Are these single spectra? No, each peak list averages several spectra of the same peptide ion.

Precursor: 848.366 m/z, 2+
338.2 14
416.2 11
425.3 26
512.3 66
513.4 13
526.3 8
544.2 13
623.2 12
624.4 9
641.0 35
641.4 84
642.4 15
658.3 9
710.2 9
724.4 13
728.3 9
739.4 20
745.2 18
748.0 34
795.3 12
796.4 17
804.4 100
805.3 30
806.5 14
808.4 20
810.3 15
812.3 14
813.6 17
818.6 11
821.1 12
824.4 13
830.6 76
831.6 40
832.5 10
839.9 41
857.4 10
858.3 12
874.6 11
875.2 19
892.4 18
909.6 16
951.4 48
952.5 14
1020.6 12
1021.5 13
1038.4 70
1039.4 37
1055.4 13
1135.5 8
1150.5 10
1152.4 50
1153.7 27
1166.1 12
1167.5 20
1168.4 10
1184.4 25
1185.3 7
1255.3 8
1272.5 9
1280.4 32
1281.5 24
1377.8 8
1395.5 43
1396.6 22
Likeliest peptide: SNVDQNSFYESSYR
ID confidence: 99%
Modifications: none
Chemical formula: C72H102N20O28
Calculated monoisotopic mass: 1694.7172 Da
Share of listed intensity explained: 63%
Backbone bonds with an ion: 11 of 13
Source protein: Small histone ubiquitination factor 1 (shf1, Q9UUI2)
Protein positions: 23-36
Ions assigned:
338.2: y2
425.3: y3
512.3: y4
641.4: y5
804.4: y6
951.4: y7
1038.4: y8
1152.4: y9
1280.4: y10
1395.5: y11
748.0: y12^2
416.2: b4
544.2: b5
658.3: b6
745.2: b7
892.4: b8
1055.4: b9
1184.4: b10
623.2: y5-18
1135.5: y9-17
526.3: b5-18
728.3: b7-17
875.2: b8-17
1167.5: b10-17
513.4: y4 M+1
642.4: y5 M+1
805.3: y6 M+1
952.5: y7 M+1
1039.4: y8 M+1
1168.4: b10-17 M+1
1185.3: b10 M+1
1281.5: y10 M+1
1396.6: y11 M+1

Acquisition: Organism: Schizosaccharomyces pombe. Fragmentation type: CID. Fragments were measured at unit resolution, so match them within 0.5 m/z.